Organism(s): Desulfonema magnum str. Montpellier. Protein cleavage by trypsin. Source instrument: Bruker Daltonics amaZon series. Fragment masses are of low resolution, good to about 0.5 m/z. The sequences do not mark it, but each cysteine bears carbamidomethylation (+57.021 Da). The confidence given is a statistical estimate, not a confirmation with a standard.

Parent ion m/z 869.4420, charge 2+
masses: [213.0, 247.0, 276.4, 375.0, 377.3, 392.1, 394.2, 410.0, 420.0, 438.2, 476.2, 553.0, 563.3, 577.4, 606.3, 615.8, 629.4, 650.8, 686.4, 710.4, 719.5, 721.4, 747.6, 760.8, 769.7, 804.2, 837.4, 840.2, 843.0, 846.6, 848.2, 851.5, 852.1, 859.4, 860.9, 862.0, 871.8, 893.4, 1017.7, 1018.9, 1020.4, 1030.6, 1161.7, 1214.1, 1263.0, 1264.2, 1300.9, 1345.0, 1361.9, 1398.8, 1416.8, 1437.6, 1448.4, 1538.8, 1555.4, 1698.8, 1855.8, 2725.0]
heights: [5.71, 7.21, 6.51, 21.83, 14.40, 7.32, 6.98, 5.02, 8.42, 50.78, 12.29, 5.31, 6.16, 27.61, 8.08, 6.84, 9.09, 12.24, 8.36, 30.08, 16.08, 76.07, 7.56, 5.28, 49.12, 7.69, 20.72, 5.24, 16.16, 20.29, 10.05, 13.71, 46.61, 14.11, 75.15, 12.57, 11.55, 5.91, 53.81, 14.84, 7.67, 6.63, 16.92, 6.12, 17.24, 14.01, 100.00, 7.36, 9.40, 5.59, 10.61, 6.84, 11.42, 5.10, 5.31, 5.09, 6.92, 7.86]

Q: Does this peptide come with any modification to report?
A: No, none.

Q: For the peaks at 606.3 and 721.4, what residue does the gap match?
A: Observed 115.1, residue mass 115.0, matched to aspartate (D).

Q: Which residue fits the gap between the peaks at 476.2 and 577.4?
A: Here the gap is 101.2, a match for threonine (T) with its residue mass of 101.0.

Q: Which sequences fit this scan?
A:
#1 AQTHPADGNVGITVTTR - 99%

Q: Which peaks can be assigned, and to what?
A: 276.4 -> y2 +TR, 377.3 -> y3 +T, 476.2 -> y4 +V, 577.4 -> y5 +T, 747.6 -> y7 +GI, 846.6 -> y8 +V, 1017.7 -> y10 +GN, 1300.9 -> y13 +PAD, 650.8 -> y13^2, 1437.6 -> y14 +H, 719.5 -> y14^2, 1538.8 -> y15 +T, 769.7 -> y15^2, 438.2 -> b4, 606.3 -> b6 +PA, 721.4 -> b7 +D, 1161.7 -> b12, 1361.9 -> b14 +TV, 710.4 -> y14-H2O^2, 1030.6 -> b11-H2O, 860.9 -> precursor-H2O^2, 1018.9 -> y10 M+1